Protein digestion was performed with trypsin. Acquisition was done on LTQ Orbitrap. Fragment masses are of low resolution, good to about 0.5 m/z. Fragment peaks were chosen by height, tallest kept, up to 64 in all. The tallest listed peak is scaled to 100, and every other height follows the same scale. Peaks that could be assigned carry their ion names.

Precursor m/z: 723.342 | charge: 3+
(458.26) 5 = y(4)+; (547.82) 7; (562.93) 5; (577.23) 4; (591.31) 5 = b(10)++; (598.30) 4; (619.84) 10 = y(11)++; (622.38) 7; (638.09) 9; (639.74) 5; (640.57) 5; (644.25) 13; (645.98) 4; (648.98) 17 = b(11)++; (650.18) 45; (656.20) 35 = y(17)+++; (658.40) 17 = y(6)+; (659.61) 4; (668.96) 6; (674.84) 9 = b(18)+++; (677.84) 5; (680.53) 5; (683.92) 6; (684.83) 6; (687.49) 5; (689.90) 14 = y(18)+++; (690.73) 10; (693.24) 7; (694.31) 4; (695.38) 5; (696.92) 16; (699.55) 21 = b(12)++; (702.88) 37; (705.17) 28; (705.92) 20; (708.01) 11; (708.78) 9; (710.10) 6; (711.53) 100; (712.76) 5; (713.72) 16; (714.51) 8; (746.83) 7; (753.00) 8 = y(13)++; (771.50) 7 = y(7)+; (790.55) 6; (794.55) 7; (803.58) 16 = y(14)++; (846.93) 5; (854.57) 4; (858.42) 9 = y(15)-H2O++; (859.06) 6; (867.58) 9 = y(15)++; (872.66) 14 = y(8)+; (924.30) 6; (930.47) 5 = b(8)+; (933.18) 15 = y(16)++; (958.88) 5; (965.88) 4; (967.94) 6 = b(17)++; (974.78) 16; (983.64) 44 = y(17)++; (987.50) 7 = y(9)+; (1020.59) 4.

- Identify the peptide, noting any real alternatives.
    TTTMQTHENHDTISISHSK (prob. 99%)

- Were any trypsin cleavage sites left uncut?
  Missed cleavages: none.

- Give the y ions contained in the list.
  y4, y6, y7, y8, y9, y11, y13, y14, y15, y16, y17 and y18.